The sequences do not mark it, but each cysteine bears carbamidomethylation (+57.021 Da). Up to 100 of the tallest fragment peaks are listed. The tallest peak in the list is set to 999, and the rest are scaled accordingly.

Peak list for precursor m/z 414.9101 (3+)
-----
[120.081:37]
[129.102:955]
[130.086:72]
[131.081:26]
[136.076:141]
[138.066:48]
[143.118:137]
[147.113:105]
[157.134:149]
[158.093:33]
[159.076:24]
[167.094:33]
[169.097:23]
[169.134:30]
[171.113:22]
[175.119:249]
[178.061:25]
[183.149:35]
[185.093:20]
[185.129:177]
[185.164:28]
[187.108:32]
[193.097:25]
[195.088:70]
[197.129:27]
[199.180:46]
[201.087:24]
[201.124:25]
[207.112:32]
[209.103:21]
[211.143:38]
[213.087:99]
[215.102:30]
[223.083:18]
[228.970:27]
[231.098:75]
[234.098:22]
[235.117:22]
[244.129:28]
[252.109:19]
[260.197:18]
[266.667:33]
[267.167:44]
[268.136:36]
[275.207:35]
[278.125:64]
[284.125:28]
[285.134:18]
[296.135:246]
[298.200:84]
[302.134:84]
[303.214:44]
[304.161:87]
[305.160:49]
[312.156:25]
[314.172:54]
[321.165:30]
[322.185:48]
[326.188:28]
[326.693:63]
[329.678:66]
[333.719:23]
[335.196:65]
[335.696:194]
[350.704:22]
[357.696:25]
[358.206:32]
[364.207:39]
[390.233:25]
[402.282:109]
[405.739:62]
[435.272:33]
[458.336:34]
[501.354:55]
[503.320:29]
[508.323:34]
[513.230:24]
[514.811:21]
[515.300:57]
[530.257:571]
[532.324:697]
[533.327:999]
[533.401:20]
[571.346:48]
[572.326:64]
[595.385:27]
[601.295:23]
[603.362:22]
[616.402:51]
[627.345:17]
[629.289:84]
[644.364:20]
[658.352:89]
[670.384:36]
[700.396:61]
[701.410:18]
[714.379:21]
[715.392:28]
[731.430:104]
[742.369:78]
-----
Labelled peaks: y1 at 175.119; y3 at 402.282; b5 at 629.289; b6 at 742.369; y4 at 501.354; y2 at 303.214; y1-NH3 at 158.093; a2 at 201.124; a5 at 601.295; a6 at 714.379
Leading candidate: IDRDELVVKR
Assignment confidence: 0.90
Lower-ranked matches: none found
Chemical formula: C53H95N17O17 | Precursor mass error: -0.6 ppm | Share of listed intensity explained: 9% | Precursor neutral mass: 1241.708 Da | Stretches of unproven order: I1-E5

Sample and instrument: Recorded for this sample: organism: Metallosphaera javensis and Candidatus Micrarchaeota ARM-1; material: whole cells; treatment: co-culture with symbiont ARM-1. The proteins were cleaved with trypsin. Instrument: Orbitrap Exploris 480; fragmentation: HCD.